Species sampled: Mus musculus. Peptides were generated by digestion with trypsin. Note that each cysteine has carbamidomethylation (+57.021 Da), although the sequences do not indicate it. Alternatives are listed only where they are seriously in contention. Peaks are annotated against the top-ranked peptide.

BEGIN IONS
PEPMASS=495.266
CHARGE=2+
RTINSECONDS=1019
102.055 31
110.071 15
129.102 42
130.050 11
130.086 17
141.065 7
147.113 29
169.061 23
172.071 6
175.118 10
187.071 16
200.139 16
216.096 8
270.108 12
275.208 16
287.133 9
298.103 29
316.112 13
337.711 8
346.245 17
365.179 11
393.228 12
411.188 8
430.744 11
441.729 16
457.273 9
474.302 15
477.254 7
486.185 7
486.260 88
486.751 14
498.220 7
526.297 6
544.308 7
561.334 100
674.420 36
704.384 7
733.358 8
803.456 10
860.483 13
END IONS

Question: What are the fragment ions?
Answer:
m/z 102.06: a1
m/z 129.10: y1-H2O
m/z 130.09: y1-NH3
m/z 147.11: y1
m/z 169.06: b2-H2O
m/z 187.07: b2
m/z 200.14: int AK
m/z 216.10: int SQ
m/z 275.21: y2
m/z 287.13: int SQA
m/z 298.10: b3-H2O
m/z 316.11: b3
m/z 337.71: y6^2+
m/z 346.25: y3
m/z 393.23: y7-H2O^2+
m/z 411.19: b4-H2O
m/z 430.74: y8^2+
m/z 457.27: y4-NH3
m/z 474.30: y4
m/z 486.26: precursor-H2O^2+
m/z 486.75: precursor-NH3^2+
m/z 498.22: b5-H2O
m/z 544.31: y5-NH3
m/z 561.33: y5
m/z 674.42: y6
m/z 803.46: y7
m/z 860.48: y8

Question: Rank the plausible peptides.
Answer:
  EGELSQAKK, 99%